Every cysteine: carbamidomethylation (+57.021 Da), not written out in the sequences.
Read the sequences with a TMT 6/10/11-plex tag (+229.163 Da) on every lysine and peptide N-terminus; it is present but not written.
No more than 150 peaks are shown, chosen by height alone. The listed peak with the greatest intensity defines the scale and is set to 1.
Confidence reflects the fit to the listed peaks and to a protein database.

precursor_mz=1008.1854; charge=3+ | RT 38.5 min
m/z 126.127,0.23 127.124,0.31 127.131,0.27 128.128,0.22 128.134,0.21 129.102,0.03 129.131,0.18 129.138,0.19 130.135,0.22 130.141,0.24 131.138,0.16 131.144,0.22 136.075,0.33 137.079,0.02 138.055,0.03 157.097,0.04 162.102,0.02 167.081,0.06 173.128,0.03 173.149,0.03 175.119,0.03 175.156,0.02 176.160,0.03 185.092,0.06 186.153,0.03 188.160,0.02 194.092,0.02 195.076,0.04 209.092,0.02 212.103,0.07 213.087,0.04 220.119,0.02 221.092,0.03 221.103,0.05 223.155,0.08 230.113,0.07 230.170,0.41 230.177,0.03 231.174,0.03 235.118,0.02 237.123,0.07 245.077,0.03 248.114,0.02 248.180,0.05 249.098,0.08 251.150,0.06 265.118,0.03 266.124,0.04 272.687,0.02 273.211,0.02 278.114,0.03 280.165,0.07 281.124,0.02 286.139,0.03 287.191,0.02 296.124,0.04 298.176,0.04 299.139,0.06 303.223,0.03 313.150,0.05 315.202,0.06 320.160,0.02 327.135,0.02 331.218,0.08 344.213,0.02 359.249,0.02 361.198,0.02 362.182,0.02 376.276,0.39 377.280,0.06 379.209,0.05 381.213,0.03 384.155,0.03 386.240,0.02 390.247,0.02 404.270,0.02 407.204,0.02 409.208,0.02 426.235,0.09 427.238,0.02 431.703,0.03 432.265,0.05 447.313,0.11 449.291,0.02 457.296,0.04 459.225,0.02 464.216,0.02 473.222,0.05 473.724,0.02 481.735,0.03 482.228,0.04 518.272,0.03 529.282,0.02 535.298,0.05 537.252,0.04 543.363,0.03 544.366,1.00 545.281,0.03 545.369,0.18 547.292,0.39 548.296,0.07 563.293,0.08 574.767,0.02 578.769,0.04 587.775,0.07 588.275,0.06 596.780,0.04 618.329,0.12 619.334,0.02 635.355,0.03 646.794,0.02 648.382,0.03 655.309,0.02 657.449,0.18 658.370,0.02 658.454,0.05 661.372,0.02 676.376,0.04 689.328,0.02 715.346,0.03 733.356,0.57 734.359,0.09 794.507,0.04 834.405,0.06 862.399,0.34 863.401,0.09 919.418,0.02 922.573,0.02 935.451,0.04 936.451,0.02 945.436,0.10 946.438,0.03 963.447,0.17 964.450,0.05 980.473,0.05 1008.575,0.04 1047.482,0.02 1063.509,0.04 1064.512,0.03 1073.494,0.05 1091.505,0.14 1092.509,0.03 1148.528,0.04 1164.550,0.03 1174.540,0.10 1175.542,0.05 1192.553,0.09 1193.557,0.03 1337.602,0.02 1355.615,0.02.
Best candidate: TTDADETQTYYGVEPSLQHLPAK [high, 99%]
PTMs: only the fixed ones | Molecular formula: C128[13C]8H210N30[15N]2O45 | Theoretical neutral mass: 3021.5337 Da | Precursor mass error: +0.2 ppm | Share of listed intensity explained: 82% | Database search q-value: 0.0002 | Measured neutral mass: 3021.534 Da
Fragment annotation:
| m/z | ion |
|---|---|
| 376.276 | y1 +K |
| 447.313 | y2 +A |
| 544.366 | y3 +P |
| 272.687 | y3++ |
| 657.449 | y4 +L |
| 794.507 | y5 +H |
| 922.573 | y6 +Q |
| 331.218 | b1 +T |
| 432.265 | b2 +T |
| 547.292 | b3 +D |
| 618.329 | b4 +A |
| 733.356 | b5 +D |
| 862.399 | b6 +E |
| 963.447 | b7 +T |
| 1091.505 | b8 +Q |
| 1192.553 | b9 +T |
| 1355.615 | b10 +Y |
| 359.249 | y1-NH3 |
| 529.282 | b3-H2O |
| 715.346 | b5-H2O |
| 945.436 | b7-H2O |
| 1073.494 | b8-H2O |
| 1174.540 | b9-H2O |
| 1337.602 | b10-H2O |
| 303.223 | a1 |
| 404.270 | a2 |
| 834.405 | a6 |
| 935.451 | a7 |
| 1063.509 | a8 |
| 1164.550 | a9 |
| 129.102 | int(GV-CO) |
| 157.097 | int(GV) |
| 167.081 | int(PS-H2O) |
| 185.092 | int(PS) |
| 212.103 | int(TQ-H2O) |
| 221.092 | int(YG) |
| 223.155 | int(HL-CO) |
| 230.113 | int(TQ) |
| 237.123 | int(TY-CO) |
| 245.077 | int(DE) |
| 251.150 | int(HL) |
| 265.118 | int(TY) |
| 266.124 | int(QH) |
| 280.165 | int(PSL-H2O) |
| 286.139 | int(GVE) |
| 298.176 | int(PSL) |
| 299.139 | int(YY-CO) |
| 320.160 | int(YGV) |
| 327.135 | int(YY) |
| 379.209 | int(LQH) |
| 384.155 | int(YYG) |
| 426.235 | int(PSLQ) |
| 563.293 | int(PSLQH) |
| 676.376 | int(PSLQHL) |
| 136.075 | Y immonium |
| 230.170 | intact tag |
| 126.127 | reporter ion |
| 127.124 | reporter ion |
| 127.131 | reporter ion |
| 128.128 | reporter ion |
| 128.134 | reporter ion |
| 129.131 | reporter ion |
| 129.138 | reporter ion |
| 130.135 | reporter ion |
| 130.141 | reporter ion |
| 131.138 | reporter ion |
| 131.144 | reporter ion |
| 137.079 | Y immonium isotope |
| 231.174 | intact tag isotope |
| 377.280 | y1 isotope |
| 427.238 | int(PSLQ) isotope |
| 545.369 | y3 isotope |
| 548.296 | b3 isotope |
| 619.334 | b4 isotope |
| 658.454 | y4 isotope |
| 734.359 | b5 isotope |
| 863.401 | b6 isotope |
| 936.451 | a7 isotope |
| 946.438 | b7-H2O isotope |
| 964.450 | b7 isotope |
| 1064.512 | a8 isotope |
| 1092.509 | b8 isotope |
| 1175.542 | b9-H2O isotope |
| 1193.557 | b9 isotope |

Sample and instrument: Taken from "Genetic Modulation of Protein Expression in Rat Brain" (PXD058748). The sample is from Rattus norvegicus. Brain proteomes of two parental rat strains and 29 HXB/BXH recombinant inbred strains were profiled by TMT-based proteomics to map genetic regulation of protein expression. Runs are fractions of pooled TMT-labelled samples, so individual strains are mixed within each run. Sample details: material: whole brain. enzyme=trypsin. The peptide ions were fragmented by HCD; the mass spectrometer was Orbitrap Fusion.